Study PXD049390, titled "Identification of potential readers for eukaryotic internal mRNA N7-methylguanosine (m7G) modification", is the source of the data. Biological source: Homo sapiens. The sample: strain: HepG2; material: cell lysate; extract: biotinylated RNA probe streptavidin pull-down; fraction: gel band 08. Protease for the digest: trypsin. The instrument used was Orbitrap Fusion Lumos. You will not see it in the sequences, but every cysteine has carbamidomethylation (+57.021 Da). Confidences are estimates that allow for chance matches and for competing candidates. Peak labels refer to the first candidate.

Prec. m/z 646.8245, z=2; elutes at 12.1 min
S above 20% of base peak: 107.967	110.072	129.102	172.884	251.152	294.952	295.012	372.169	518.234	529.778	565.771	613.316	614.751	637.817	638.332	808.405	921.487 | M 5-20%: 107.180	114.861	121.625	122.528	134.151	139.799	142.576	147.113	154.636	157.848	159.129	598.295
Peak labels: 110.072 imm H; 129.102 y1-H2O; 147.113 y1; 251.152 HL internal; 372.169 b3; 529.778 y9++; 613.316 b5; 637.817 precursor-H2O++; 808.405 y7; 921.487 y8
Rank 1: AYHLQKSTCGK
Est. probability: 0.99
Other possibilities: none
Elemental formula: C55H89N17O17S
Theoretical neutral mass: 1291.6343 Da
Precursor mass error: +0.1 ppm
Share of listed intensity explained: 48%
Cleavages seen: 5 of 10
Neutral mass: 1291.634 Da
Order not shown by the fragments: A1-Y2, K6-G10